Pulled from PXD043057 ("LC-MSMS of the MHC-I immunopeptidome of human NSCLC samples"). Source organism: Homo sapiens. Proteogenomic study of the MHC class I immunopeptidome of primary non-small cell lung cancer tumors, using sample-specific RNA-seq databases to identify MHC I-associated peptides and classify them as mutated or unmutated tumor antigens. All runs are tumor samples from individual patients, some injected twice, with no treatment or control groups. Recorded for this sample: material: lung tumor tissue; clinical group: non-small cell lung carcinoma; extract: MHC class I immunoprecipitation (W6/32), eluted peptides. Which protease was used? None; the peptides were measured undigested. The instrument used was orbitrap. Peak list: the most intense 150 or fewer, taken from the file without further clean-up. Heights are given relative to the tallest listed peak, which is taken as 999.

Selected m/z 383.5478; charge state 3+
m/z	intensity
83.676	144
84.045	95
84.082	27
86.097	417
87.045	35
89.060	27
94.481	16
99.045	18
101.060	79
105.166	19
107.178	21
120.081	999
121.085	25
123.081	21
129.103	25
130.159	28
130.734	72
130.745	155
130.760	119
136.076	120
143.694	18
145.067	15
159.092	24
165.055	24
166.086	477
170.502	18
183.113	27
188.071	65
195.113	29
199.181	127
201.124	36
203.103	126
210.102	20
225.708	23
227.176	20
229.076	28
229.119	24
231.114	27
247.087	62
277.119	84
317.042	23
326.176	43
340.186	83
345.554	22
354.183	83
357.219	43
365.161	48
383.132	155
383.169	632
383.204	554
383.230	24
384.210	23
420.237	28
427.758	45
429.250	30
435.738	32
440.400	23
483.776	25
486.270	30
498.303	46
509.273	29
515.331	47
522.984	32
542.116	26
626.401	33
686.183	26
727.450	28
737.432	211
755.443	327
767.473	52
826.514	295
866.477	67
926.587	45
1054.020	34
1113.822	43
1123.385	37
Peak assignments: 120.081 (imm. F) | 166.086 (y1) | 86.097 (imm. L/I) | 755.443 (b6) | 737.432 (b6-H2O) | 199.181 (a2) | 84.045 (imm. E-H2O) | 277.119 (y2-H2O) | 498.303 (b4) | 427.758 (b7^2) | 326.176 (y5^2) | 201.124 (EV-CO internal) | 626.401 (b5) | 509.273 (y8-H2O^2) | 727.450 (a6) | 84.082 (imm. K-NH3) | 121.085 (imm. F isotope) | 229.119 (EV internal) | 227.176 (b2)
Ranked matches: {"LIRDKEVEF": "99%"}
Formula: C52H85N13O16
Calculated mass: 1147.6237 Da
Backbone bonds with an ion: 6 of 8
Protein: YLP motif-containing protein 1 (YLPM1, P49750)
Residues: 1853-1861
Order taken from the database: R3-D4